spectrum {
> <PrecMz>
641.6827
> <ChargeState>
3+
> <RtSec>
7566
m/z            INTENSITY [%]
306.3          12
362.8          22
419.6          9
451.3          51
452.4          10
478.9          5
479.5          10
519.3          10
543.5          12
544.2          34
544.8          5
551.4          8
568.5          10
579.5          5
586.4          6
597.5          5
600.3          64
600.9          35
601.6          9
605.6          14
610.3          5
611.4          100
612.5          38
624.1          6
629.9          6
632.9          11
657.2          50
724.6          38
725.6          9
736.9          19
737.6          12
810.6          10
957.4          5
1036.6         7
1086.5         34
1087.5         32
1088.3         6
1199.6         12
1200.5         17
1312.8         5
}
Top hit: [TMTpro]-FWDGFEIIC[Carbamidomethyl]K[TMTpro]
Probability: 0.99
Mods: a TMTpro tag on the N-terminus, carbamidomethylation on C9 and a TMTpro tag on K10
Mass error: +0.3 ppm
Matched intensity: 70%
Protein match: Lysine-specific demethylase 3B (Kdm3b, Q6ZPY7)
Organism: Mus musculus
Measured neutral mass: 1922.026 Da
Order not shown by the fragments: F1-G4
Assigned peaks: 306.3 -> y2++, 362.8 -> y3++, 419.6 -> y4++, 451.3 -> y1, 479.5 -> b5++, 544.2 -> b6++, 600.3 -> b7++, 610.3 -> a2, 611.4 -> y2, 612.5 -> y2 M+1, 657.2 -> b8++, 724.6 -> y3, 725.6 -> y3 M+1, 736.9 -> b9++ or y9++, 810.6 -> b4, 957.4 -> b5, 1086.5 -> b6, 1199.6 -> b7, 1312.8 -> b8

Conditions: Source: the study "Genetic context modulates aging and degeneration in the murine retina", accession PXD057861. Sample origin: Mus musculus. Conditions of this sample: material: retina; mixed conditions: nine mouse strains at 4, 12 and 18 months, both sexes, plus pooled carrier channel. The peptides result from digestion with trypsin. Spectra from Orbitrap Eclipse, fragmentation method CID. Expect fragment mass errors of up to 0.5 m/z.